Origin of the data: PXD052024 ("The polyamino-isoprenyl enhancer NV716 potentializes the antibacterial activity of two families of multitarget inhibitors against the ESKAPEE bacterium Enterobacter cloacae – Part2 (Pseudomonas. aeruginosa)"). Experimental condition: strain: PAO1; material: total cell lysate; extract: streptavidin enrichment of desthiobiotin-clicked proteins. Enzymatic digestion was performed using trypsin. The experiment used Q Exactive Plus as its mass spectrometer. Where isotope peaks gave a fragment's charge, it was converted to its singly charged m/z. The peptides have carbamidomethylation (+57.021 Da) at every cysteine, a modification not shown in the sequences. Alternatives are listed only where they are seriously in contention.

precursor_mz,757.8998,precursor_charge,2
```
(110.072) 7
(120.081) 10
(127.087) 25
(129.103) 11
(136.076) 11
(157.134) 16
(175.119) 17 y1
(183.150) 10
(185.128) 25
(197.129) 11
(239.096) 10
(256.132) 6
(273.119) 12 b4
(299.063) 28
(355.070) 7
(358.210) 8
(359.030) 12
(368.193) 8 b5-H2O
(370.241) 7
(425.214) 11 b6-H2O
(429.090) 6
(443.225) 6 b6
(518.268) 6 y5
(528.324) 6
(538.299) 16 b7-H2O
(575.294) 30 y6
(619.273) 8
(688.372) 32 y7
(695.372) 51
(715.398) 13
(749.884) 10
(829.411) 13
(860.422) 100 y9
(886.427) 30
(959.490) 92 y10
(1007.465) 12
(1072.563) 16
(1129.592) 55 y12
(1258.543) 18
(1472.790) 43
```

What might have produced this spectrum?
1) SAGGLGLVGDIGGTNAR | 99%

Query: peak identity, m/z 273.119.
Ion: b4. m/z: 273.119. Corresponds to the first 4 residues (SAGG), charge 1+.

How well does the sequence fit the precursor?
m/z calculated: 757.8997. Resulting error: +0.1 ppm.